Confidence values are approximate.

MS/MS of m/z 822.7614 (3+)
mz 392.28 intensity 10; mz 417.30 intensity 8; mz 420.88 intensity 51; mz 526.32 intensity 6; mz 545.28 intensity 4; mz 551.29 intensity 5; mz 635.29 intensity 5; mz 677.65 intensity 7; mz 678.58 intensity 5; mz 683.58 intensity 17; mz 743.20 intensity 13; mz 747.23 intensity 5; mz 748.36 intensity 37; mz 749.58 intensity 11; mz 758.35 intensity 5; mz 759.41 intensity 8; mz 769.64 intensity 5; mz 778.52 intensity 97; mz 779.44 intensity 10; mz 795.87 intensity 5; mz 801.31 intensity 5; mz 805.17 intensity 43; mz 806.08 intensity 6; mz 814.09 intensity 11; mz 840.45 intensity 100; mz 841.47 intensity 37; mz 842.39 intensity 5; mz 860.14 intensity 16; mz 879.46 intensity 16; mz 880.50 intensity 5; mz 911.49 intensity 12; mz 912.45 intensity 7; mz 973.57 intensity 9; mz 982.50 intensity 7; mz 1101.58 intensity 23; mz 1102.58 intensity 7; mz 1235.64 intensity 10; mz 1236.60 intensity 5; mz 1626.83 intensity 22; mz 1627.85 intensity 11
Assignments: 417.30 is y_4, 545.28 is y_5, 840.45 is y_8, 420.88 is y_8++, 911.49 is y_9, 982.50 is y_10, 683.58 is y_14++, 747.23 is y_15++, 860.14 is y_17++, 392.28 is b_1, 748.36 is b_5, 973.57 is b_7, 1101.58 is b_8, 551.29 is b_8++, 778.52 is b_13++, 1626.83 is b_14, 814.09 is b_14++, 769.64 is b_13-H2O++, 805.17 is b_14-H2O++, 743.20 is b_12++ or y_7, 841.47 is y_8 isotope, 912.45 is y_9 isotope, 1102.58 is b_8 isotope, 1627.85 is b_14 isotope
Rank 1: [+304.2071]-SPTSAPQQPASQAAPPTQGQGR 99%
Modified residues: a TMTpro tag on the N-terminus; Formula: C97[13C]7H169N31[15N]2O36; Error: +1.6 ppm; Share of listed intensity explained: 83%; Protein match: Synapsin-1 (SYN1, P17600); Protein positions: 510-531; Taxon: Homo sapiens; Precursor neutral mass: 2465.262 Da; Specificity: one end was not made by the enzyme; Residues the ladder does not order: P2-A5, P6-Q7, P9-Q12, P15-T17, G19-R22

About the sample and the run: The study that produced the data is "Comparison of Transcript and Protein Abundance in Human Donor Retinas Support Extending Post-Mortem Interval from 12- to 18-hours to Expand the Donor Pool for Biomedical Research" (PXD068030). The sample material stems from Homo sapiens. Sample conditions: material: retina (macular punch inferior to fovea); mixed in multiplex: post-mortem interval 12 h and 18 h, 7 donors; fraction: high pH fraction 17% acetonitrile. Proteolytic enzyme: trypsin. Fragmentation was carried out by CID, with Orbitrap Eclipse as the instrument. The fragment scans are low resolution (about ±0.5 m/z).